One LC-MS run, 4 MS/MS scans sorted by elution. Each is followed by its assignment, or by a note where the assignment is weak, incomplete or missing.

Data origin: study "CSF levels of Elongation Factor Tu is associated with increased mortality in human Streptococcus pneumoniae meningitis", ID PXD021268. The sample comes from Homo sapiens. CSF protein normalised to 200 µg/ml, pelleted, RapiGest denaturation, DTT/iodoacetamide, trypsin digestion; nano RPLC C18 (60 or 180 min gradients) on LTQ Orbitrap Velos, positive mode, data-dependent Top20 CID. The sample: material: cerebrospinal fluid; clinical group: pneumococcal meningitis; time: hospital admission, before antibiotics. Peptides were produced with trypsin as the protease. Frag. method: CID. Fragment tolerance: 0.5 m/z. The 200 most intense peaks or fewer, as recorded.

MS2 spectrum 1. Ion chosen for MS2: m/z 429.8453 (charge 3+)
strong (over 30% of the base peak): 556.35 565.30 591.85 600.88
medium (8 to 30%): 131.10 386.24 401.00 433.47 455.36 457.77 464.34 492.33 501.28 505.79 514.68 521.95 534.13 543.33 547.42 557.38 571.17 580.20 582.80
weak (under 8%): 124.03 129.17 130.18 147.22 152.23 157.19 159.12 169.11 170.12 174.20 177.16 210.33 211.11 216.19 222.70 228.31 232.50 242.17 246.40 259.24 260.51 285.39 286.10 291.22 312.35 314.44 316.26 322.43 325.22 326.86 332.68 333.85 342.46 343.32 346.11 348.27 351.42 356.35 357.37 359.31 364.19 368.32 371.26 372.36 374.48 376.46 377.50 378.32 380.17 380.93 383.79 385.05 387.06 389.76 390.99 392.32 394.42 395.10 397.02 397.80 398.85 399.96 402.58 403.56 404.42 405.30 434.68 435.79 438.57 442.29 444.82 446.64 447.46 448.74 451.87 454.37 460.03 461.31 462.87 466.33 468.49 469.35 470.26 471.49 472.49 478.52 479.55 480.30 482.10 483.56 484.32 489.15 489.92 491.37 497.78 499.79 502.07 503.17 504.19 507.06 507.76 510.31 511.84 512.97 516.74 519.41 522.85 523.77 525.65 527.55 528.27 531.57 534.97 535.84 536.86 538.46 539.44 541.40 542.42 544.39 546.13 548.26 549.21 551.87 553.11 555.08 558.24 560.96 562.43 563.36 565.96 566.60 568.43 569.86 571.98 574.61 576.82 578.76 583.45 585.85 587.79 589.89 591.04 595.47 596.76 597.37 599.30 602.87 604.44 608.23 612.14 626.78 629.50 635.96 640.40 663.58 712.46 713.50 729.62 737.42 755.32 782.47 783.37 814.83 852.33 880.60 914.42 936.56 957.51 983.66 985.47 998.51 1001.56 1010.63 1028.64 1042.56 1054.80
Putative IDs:
* SASDLTWDNLK and a calcium ion in place of two protons (+37.947 Da), position not fixed by the fragments (90%)
Peaks accounted for: 131.10 (a2) | 457.77 (b8^2+) | 489.15 (y4) | 505.79 (b9-18^2+) | 514.68 (b9^2+) | 521.95 (y8^2+) | 556.35 (y9-18^2+) | 565.30 (y9^2+) | 571.17 (b10^2+) | 591.85 (y10-18^2+) | 600.88 (y10^2+)

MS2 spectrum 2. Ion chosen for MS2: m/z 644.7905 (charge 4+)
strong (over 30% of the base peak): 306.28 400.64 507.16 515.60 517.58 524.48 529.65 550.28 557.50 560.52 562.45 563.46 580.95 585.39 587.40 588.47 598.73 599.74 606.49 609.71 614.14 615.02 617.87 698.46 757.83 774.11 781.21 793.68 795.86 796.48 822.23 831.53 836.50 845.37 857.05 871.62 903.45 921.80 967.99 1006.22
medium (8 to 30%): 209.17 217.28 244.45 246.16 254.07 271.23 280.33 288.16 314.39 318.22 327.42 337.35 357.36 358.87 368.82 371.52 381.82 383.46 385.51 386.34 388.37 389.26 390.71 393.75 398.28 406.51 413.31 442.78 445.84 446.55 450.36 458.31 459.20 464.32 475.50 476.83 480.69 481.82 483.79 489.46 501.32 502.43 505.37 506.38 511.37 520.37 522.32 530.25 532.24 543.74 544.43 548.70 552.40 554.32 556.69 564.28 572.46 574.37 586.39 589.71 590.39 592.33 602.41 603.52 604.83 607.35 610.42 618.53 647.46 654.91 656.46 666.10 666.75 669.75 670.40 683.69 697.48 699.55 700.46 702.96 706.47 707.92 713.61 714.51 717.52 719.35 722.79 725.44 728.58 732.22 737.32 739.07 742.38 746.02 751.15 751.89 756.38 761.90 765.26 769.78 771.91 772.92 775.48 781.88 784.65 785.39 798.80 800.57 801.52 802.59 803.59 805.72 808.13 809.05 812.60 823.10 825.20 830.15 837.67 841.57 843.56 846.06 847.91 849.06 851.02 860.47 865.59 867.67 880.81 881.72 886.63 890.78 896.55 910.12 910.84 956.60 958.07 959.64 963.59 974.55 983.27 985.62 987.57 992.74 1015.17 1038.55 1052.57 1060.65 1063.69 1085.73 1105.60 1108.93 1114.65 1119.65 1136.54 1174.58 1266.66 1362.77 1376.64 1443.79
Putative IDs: none found

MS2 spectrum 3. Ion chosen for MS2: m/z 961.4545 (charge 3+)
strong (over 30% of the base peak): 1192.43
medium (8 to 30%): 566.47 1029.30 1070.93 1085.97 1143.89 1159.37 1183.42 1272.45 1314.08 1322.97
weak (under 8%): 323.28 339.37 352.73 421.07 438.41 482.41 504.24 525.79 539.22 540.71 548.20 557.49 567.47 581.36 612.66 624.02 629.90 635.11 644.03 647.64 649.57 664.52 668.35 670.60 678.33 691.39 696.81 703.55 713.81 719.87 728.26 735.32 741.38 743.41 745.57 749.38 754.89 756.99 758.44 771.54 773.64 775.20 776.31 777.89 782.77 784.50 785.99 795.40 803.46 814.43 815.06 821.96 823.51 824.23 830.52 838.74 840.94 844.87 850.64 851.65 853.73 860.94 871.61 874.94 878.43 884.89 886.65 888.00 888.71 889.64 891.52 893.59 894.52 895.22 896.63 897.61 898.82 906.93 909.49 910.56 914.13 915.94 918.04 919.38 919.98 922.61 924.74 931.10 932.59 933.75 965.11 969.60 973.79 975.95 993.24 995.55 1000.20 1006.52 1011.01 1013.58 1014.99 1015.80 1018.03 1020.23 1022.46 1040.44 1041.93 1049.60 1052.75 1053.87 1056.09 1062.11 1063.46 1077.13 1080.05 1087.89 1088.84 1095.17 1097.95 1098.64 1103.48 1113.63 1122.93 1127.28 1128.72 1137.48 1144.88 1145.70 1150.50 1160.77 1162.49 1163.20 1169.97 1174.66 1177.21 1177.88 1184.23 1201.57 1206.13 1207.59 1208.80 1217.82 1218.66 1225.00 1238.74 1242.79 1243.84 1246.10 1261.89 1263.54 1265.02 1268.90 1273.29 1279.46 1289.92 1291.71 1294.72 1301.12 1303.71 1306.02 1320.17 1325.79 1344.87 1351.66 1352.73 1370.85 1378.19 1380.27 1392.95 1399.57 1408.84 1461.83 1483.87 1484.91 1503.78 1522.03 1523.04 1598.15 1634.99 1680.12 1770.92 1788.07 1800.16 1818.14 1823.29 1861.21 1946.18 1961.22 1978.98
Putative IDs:
* THTC(cam)PPC(cam)PAPELLGGPSVFLFPPKPK with a potassium ion in place of a proton (+37.956 Da); the site is not settled (90%)
Peaks accounted for: 566.47 (y5) | 567.47 (y5 isotope) | 931.10 (y17^2+) | 973.79 (y8) | 1022.46 (b9) | 1029.30 (b19^2+) | 1085.97 (b20^2+ or y20-18^2+) | 1095.17 (y20^2+) | 1143.89 (y21^2+) | 1159.37 (b21^2+) | 1183.42 (y22-18^2+) | 1192.43 (y22^2+) | 1272.45 (y23^2+) | 1320.17 (b24^2+) | 1322.97 (y24^2+) | 1370.85 (y13) | 1861.21 (y17)

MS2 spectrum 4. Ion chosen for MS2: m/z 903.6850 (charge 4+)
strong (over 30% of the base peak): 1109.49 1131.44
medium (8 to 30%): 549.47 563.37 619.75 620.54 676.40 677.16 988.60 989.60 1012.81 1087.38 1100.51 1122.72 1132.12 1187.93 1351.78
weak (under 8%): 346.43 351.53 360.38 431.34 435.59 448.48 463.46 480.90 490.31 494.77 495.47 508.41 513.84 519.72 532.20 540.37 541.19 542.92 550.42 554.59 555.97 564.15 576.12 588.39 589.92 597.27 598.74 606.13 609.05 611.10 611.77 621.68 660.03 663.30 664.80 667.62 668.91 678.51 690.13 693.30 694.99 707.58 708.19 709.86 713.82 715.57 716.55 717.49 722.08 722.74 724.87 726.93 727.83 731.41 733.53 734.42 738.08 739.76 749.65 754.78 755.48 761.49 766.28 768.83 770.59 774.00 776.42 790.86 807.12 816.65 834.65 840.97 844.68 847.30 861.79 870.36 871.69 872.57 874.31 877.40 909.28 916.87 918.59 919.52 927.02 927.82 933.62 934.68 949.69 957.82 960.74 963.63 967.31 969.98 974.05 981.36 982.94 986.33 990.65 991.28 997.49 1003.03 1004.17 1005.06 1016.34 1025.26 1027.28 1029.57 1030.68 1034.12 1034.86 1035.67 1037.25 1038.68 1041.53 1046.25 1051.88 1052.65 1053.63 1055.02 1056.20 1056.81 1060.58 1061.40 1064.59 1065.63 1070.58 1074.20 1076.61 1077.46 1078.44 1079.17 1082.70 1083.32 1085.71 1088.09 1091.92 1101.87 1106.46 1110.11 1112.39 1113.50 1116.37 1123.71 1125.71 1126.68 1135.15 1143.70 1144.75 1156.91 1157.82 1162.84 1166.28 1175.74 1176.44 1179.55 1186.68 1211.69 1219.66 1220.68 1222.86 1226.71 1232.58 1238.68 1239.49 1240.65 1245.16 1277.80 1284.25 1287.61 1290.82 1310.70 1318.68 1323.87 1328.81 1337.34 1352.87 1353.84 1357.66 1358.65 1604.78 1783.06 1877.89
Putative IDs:
* SGNTFRPEVHLLPPPSEELALNELVTLTC(cam)LAR + a calcium ion in place of two protons (+37.947 Da) (site open) (40%)
Peaks accounted for: 563.37 (b10^2+) | 619.75 (b11^2+) | 663.30 (b6) | 676.40 (b12^2+) | 834.65 (y7) | 933.62 (y8) | 934.68 (y8 isotope) | 988.60 (b9) | 989.60 (b9 isotope) | 1034.12 (y18^2+) | 1082.70 (y19^2+) | 1131.44 (y20^2+) | 1187.93 (y21^2+) | 1238.68 (b11) | 1239.49 (b11 isotope) | 1351.78 (b12) | 1352.87 (b12 isotope)